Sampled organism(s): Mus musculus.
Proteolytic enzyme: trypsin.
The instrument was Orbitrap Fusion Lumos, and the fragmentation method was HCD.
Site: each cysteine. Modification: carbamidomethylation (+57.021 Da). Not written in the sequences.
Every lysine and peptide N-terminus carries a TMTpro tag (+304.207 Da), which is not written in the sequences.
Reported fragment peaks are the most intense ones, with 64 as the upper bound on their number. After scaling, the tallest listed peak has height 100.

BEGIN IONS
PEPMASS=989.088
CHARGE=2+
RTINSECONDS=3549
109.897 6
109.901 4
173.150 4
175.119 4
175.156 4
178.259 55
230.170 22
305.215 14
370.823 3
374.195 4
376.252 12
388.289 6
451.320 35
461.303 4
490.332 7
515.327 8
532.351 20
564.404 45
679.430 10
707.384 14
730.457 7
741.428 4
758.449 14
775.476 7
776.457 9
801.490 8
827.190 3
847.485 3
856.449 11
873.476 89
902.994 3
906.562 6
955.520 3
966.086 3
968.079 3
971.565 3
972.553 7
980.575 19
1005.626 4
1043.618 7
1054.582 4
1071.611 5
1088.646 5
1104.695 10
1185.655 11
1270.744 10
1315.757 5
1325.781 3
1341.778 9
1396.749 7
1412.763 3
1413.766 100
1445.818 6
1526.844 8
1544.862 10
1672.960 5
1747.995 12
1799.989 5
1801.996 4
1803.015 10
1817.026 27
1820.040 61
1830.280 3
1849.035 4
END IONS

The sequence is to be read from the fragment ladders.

The precursor sits at m/z 989.088 with charge 2+, so the neutral mass is 1976.161 Da.

For the y series, read from the C-terminus and start from water plus a proton (19.018):
y1 451.320: +432.302 = K(+304.21)
y2 564.404: +113.084 = L/I
y3 679.430: +115.026 = D
y5 906.562: +227.132 = tentatively A + R, or L/I + N, or Q + V, order unknown
y6 1005.626: +99.064 = V
y7 1104.695: +99.069 = V
y? 1445.818: +341.123 = residues not identified by this step
Subtract the last y ion from the whole peptide (MH+): 531.35 = tentatively A + R, or L/I + N, or Q + V, after taking off the terminal +304.21, order unknown

Take a proton (1.007) as the start and read the b series from the N-terminus:
b1 376.252: +375.245 = A with the terminal +304.21
b2 532.351: +156.099 = R
b4 758.449: +226.098 = tentatively E + P, order unknown
b5 873.476: +115.027 = D
b6 972.553: +99.077 = V
b7 1071.611: +99.058 = V
b8 1185.655: +114.044 = N
b10 1413.766: +228.111 = tentatively D + L/I, or E + V, or M + P, order unknown
b11 1526.844: +113.078 = L/I
From the last b ion to the whole peptide (MH+ - H2O): 432.31 = K(+304.21)

Given the precursor mass, the b ion at 1185.655 and the y ion at 679.430 break bonds that are 113.09 apart: L/I

Result: AR[gap 226.098]DVVNLDLK, incomplete where a mass is shown. L stands for leucine or isoleucine, which have the same mass.

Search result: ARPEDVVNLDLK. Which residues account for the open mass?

226.098 Da is PE, whose residues add up to 226.095.
Its calculated mass is 1976.155 Da, and the precursor gives 1976.161.

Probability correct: 99%
Peak annotations: 305.215 is cleaved tag, 376.252 is b1, 451.320 is y1, 515.327 is b2-NH3, 532.351 is b2, 564.404 is y2, 679.430 is y3, 707.384 is b10^2, 730.457 is a4, 741.428 is b4-NH3, 758.449 is b4, 856.449 is b5-NH3, 873.476 is b5, 906.562 is y5, 955.520 is b6-NH3, 972.553 is b6, 980.575 is parent-NH3^2, 1005.626 is y6, 1043.618 is a7, 1054.582 is b7-NH3, 1071.611 is b7, 1104.695 is y7, 1185.655 is b8, 1396.749 is b10-NH3, 1413.766 is b10, 1445.818 is y10, 1526.844 is b11